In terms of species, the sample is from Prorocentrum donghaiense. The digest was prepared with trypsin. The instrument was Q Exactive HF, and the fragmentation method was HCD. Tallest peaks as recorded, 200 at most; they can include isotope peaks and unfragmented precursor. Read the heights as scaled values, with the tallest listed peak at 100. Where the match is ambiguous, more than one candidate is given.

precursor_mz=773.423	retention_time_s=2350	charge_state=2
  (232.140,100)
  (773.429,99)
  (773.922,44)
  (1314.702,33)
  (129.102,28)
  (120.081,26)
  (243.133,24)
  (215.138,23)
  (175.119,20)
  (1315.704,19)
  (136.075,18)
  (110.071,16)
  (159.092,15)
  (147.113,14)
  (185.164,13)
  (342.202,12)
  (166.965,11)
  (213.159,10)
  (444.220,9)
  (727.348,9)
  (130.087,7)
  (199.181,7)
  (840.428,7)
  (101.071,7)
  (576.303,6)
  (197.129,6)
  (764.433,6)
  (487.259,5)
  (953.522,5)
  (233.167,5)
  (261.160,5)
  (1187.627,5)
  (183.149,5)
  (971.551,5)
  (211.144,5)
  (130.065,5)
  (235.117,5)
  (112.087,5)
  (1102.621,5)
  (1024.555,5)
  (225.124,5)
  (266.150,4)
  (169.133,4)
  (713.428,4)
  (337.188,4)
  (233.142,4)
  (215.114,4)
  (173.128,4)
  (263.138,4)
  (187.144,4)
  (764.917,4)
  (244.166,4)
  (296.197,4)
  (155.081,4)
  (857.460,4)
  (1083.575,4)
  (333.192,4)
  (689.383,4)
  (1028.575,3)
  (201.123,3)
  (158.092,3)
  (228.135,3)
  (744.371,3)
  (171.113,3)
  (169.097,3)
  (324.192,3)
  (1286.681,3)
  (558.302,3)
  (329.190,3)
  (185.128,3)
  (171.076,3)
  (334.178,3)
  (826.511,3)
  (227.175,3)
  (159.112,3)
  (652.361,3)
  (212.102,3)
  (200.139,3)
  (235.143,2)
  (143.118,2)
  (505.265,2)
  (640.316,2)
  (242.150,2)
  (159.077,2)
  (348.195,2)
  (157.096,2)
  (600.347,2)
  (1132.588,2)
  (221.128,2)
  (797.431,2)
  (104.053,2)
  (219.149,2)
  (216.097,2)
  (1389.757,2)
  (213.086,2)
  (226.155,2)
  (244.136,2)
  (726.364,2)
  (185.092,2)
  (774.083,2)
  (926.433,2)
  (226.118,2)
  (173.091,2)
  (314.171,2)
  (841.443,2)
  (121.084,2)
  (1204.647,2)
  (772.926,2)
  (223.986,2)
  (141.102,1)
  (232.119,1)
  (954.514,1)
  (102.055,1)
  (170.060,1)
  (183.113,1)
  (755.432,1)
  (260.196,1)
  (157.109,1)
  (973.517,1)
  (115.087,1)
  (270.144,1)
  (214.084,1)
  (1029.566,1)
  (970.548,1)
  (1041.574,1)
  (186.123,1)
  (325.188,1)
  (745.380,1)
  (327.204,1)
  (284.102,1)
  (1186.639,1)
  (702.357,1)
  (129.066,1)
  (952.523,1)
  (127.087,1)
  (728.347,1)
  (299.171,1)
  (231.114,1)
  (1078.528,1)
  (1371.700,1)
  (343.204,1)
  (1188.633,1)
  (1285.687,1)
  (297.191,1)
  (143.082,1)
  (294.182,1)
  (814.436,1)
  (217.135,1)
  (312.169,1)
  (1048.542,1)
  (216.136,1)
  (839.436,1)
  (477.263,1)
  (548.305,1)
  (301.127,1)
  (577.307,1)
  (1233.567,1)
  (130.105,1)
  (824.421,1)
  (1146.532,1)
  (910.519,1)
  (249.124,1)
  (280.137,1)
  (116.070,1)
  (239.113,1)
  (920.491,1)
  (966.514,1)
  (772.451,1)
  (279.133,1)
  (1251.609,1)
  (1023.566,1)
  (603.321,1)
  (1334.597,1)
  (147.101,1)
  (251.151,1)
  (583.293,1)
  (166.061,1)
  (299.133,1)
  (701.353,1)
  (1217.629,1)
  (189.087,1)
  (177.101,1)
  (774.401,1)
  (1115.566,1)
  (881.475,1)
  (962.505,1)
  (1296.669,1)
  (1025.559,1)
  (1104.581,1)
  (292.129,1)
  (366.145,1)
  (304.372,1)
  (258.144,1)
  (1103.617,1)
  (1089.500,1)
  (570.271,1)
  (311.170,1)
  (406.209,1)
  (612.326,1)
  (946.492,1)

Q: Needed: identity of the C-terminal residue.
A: Arginine, i.e. R.

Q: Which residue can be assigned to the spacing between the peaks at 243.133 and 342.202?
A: A residue mass of 99.068, that of valine (V), matches the observed gap of 99.069.

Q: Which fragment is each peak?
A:
a1	102.055
Imm-R-17	112.087
Imm-Y	136.075
y1-18	157.109
y1-17	158.092
internal-LS-28	173.128
y1	175.119
internal-LS-18	183.113
internal-PD-28	185.092
internal-AL	185.128
internal-IV-28	185.164
internal-LL-28	199.181
internal-LS	201.123
internal-PD	213.086
internal-IV	213.159
y2-17	215.114
a2	215.138
b2-18	225.124
internal-LL	227.175
y2	232.140
y2+i	233.142
internal-VY-28	235.143
b2	243.133
b2+i	244.136
internal-LSG	258.144
internal-VY	263.138
b3-18	324.192
internal-VYA	334.178
b3	342.202
b3+i	343.204
y4	444.220
y9-17^2	477.263
b4-18	487.259
b4	505.265
a5	548.305
b5	576.303
b5+i	577.307
y5-17	583.293
b11^2	600.347
y6-17	640.316
y12^2	652.361
b6	689.383
y7-18	726.364
y7-17	727.348
y7-17+i	728.347
y7	744.371
y7+i	745.380
parent-17^2	764.917
y8-18	839.436
y8-17	840.428
y8	857.460
y9-18	952.523
y9-17	953.522
y9	970.548
y10-18	1023.566
y10-17	1024.555
y10-17+i	1025.559
y10	1041.574
b10	1102.621
b10+i	1103.617
y11-18	1186.639
y11-17	1187.627
y11-17+i	1188.633
y11	1204.647
y12-18	1285.687
y12-17	1286.681
b12	1314.702
b12+i	1315.704

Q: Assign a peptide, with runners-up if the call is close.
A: EIVYALLSGRPDGR (0.99)